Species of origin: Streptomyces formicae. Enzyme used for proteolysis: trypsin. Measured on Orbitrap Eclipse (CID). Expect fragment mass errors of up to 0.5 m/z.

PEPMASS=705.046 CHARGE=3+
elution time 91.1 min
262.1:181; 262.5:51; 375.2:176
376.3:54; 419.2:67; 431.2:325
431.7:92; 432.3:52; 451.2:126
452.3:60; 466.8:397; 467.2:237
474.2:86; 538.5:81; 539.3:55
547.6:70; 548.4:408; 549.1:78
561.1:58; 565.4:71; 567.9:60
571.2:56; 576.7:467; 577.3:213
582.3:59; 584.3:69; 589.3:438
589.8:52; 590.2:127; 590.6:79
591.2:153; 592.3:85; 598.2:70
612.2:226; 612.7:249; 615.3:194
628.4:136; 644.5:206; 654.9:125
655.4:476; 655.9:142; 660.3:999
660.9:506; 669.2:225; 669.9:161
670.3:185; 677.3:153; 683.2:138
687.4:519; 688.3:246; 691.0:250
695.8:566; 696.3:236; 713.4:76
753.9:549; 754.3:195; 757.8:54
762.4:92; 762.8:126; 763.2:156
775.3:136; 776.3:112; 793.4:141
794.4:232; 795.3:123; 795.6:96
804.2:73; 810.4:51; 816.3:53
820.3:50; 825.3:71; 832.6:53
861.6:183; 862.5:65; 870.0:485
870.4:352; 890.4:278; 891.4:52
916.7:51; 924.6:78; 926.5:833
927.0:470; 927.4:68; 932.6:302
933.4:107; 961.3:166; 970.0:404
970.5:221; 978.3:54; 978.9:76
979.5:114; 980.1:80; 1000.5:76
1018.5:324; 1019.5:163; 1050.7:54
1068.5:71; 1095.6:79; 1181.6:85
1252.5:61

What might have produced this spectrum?
[+304.2071]-TVAWVAYGADSVDVLSR, very strong, 99%

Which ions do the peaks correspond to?
262.1 is y2 | 375.2 is y3 | 376.3 is y3 iso1 | 474.2 is y4 | 548.4 is a3 | 567.9 is b8-18(2+) | 576.7 is b8(2+) | 589.3 is y5 | 591.2 is y11(2+) | 612.2 is b9(2+) | 660.9 is b10-18(2+) | 669.9 is b10(2+) | 688.3 is y6 | 713.4 is b11(2+) | 753.9 is b12-18(2+) | 762.4 is b4 | 762.8 is b12(2+) | 775.3 is y7 | 820.3 is b13(2+) | 861.6 is b5 | 862.5 is b5 iso1 | 870.0 is b14(2+) | 890.4 is y8 | 891.4 is y8 iso1 | 926.5 is b15(2+) | 932.6 is b6 | 933.4 is b6 iso1 | 970.0 is b16(2+) | 1000.5 is y10-18 | 1018.5 is y10 | 1019.5 is y10 iso1 | 1095.6 is b7 | 1181.6 is y11 | 1252.5 is y12